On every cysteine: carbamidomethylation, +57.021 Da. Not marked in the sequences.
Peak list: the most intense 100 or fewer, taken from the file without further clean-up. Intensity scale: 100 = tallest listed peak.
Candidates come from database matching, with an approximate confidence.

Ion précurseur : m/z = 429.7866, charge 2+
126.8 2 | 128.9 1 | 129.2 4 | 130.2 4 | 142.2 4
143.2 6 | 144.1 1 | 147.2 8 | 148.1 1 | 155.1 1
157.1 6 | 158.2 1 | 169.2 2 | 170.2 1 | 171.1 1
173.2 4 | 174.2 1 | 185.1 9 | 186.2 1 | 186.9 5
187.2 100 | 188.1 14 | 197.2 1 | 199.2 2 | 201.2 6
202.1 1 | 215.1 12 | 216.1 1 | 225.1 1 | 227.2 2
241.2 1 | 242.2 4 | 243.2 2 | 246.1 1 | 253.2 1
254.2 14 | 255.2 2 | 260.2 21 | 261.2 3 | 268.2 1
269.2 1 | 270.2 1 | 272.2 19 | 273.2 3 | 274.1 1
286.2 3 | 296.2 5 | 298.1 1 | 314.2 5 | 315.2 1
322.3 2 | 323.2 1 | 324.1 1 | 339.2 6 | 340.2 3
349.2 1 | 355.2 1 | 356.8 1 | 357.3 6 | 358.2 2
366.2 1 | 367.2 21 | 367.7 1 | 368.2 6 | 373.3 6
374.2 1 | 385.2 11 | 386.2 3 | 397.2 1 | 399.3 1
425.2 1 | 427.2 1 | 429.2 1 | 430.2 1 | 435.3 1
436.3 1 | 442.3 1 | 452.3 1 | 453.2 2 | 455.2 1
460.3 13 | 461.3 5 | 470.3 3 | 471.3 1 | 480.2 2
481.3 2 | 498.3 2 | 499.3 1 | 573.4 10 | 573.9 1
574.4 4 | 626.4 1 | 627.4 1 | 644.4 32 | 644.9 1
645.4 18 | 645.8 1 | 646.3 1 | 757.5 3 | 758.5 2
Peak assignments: 147.2 is y1; 187.2 is a2; 215.1 is b2; 242.2 is y2-H2O; 260.2 is y2; 286.2 is b3; 373.3 is y3; 374.2 is y3 M+1; 460.3 is y4; 461.3 is y4 M+1; 573.4 is y5; 644.4 is y6; 757.5 is y7
Candidates, best first:
  TLALSILK [0.99]
Modifications: none; Formula: C40H75N9O11; Theoretical neutral mass: 857.5586 Da; Backbone bonds with an ion: 7 of 7; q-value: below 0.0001; From protein: Magnesium protoporphyrin IX methyltransferase (Tery_4469, Q10WB8); Protein positions: 166-173; Protein's organism: Trichodesmium erythraeum; Precursor neutral mass: 857.559 Da; Order not fixed by the main ion series: none

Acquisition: Sample from Trichodesmium erythraeum IMS101. The proteins were cleaved with trypsin. Instrument of acquisition: Orbitrap Fusion. Expect fragment mass errors of up to 0.5 m/z.